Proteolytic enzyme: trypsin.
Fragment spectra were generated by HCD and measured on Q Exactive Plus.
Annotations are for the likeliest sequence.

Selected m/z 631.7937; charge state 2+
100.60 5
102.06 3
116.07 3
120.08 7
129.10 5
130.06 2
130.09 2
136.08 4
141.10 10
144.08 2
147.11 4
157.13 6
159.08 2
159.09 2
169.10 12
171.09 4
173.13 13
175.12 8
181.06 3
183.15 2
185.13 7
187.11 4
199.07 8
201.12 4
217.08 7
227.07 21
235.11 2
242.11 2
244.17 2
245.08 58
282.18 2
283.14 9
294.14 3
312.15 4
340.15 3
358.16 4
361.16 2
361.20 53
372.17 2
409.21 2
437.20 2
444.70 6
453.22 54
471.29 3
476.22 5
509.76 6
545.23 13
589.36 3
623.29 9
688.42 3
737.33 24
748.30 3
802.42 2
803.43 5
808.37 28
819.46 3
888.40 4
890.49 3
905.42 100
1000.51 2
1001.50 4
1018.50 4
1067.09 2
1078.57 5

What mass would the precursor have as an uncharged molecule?
From (m/z − 1.00728) × 2 we get 1261.573 Da.

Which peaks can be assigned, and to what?
- 175.12: y(1) +R
- 361.20: y(2) +W
- 476.22: y(3) +D
- 623.29: y(4) +F
- 737.33: y(5) +N
- 808.37: y(6) +A
- 905.42: y(7) +P
- 453.22: y(7)²⁺
- 1018.50: y(8) +L
- 509.76: y(8)²⁺
- 245.08: b(2) +ED
- 358.16: b(3) +L
- 888.40: y(7)-NH3
- 444.70: y(7)-NH3²⁺
- 227.07: b(2)-H2O
- 340.15: b(3)-H2O
- 437.20: b(4)-H2O
- 102.06: a(1)
- 217.08: a(2)
- 141.10: internal PA-CO
- 169.10: internal PA
- 282.18: internal LPA
- 283.14: internal PAN
- 545.23: internal PANFD
- 120.08: imm(F)
- 159.09: imm(W)

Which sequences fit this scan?
EDLPANFDWR
Certainty: 99%
Not ruled out: none found